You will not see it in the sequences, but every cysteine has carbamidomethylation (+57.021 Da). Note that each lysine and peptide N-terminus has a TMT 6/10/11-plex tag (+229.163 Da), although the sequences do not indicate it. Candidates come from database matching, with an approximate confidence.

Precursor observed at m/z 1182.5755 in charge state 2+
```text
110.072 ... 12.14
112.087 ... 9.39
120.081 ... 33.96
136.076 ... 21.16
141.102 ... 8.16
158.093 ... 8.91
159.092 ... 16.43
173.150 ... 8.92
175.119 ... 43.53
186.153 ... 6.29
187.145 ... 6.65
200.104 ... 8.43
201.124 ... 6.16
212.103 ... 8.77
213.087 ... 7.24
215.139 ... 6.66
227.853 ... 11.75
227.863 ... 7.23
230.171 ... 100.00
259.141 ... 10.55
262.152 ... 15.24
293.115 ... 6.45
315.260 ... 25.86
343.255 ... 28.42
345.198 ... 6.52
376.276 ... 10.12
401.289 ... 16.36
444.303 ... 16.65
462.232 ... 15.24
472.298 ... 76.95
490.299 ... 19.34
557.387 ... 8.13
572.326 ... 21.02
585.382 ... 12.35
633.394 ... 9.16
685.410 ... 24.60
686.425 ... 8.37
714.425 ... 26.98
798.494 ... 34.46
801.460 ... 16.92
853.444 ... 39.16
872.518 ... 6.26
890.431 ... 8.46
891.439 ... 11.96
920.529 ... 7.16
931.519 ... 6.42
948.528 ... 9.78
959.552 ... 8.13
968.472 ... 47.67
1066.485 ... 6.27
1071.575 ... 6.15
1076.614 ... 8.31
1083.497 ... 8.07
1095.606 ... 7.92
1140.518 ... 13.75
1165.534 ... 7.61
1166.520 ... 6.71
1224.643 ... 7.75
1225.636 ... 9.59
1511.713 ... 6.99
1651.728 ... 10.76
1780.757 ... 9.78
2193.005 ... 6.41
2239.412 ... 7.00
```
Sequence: IEIESFFEGDDFSETLTR
Chance of being right: 99%
Molecular formula: C103[13C]4H159N22[15N]O37
Theoretical neutral mass: 2363.1372 Da
Share of listed intensity explained: 60%
Organism: Drosophila melanogaster
Neutral mass: 2363.136 Da
Order not shown by the fragments: F12-E14, T15-T17
Identified fragments:
112.087	immonium R-NH3
120.081	immonium F
158.093	y1-NH3
175.119	y1
187.145	TL-CO internal
215.139	TL internal
230.171	intact tag
259.141	y2-NH3
315.260	a1
343.255	b1
444.303	a2
472.298	b2
490.299	y4
557.387	a3
585.382	b3
714.425	b4
801.460	b5
853.444	y7
920.529	a6
948.528	b6
968.472	y8
1083.497	y9
1095.606	b7
1140.518	y10
1224.643	b8
1225.636	b8 isotope
1511.713	b11

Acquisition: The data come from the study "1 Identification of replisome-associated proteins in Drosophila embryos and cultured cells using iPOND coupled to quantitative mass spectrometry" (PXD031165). The specimen is from Drosophila melanogaster. The sample: extract: iPOND streptavidin pull-down of EdU-labelled nascent chromatin; multiplexed conditions: EdU pulse and thymidine chase replicates. Peptides were generated by digestion with trypsin. The method of fragmentation was HCD.